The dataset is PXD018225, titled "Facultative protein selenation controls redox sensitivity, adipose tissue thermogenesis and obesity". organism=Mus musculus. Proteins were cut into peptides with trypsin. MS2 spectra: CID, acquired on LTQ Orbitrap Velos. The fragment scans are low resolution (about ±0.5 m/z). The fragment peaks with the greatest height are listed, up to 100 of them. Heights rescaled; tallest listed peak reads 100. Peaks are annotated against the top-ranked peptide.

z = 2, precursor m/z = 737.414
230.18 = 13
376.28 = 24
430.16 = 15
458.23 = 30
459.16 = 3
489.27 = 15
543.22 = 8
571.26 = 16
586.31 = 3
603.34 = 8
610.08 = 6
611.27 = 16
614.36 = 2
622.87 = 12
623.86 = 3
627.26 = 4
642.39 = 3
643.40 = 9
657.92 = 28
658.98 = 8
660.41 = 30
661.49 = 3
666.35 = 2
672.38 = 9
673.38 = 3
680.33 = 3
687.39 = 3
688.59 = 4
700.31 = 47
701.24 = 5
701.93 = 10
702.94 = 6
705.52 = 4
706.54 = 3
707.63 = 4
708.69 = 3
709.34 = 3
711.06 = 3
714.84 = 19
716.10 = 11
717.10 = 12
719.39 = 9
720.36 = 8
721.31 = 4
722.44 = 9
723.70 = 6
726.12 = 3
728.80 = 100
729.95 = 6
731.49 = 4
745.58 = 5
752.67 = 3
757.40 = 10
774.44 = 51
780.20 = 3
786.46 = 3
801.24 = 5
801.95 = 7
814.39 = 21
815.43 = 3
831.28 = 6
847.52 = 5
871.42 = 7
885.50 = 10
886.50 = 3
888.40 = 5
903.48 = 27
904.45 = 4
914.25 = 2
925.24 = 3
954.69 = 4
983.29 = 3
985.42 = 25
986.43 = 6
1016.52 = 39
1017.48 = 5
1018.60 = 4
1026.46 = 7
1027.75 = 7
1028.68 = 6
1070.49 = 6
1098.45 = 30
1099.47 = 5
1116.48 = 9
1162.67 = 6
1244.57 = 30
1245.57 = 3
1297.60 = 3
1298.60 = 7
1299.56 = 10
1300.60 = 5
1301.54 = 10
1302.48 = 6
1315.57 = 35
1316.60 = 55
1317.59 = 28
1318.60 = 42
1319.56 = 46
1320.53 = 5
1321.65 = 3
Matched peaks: [(728.80, "parent-H2O++"), (774.44, "y5"), (700.31, "b3"), (1016.52, "y7"), (1098.45, "b7"), (660.41, "y4"), (458.23, "b1"), (903.48, "y6"), (985.42, "b6"), (376.28, "y1"), (814.39, "b4"), (571.26, "b2"), (430.16, "a1"), (489.27, "y2"), (757.40, "y5-NH3"), (885.50, "y6-H2O"), (643.40, "y4-NH3"), (672.38, "a3"), (543.22, "a2"), (603.34, "y3"), (871.42, "b5"), (1070.49, "a7"), (986.43, "b6 13C"), (1017.48, "y7 13C"), (1099.47, "b7 13C"), (701.24, "b3 13C"), (904.45, "y6 13C"), (586.31, "y3-NH3"), (661.49, "y4 13C"), (642.39, "y4-H2O"), (815.43, "b4 13C"), (459.16, "b1 13C")]
Hits: {"[TMT6plex]-C[Nethylmaleimide]LENGNLK[TMT6plex]": "99%"}
Elemental formula: C58[13C]8H110N14[15N]2O19S; Share of listed intensity explained: 48%; Bonds covered: 7 of 7; Source protein: Dehydrogenase/reductase SDR family member 7 (Dhrs7, Q9CXR1); Residues: 94-101; Protein's organism: Mus musculus; Order taken from the database: none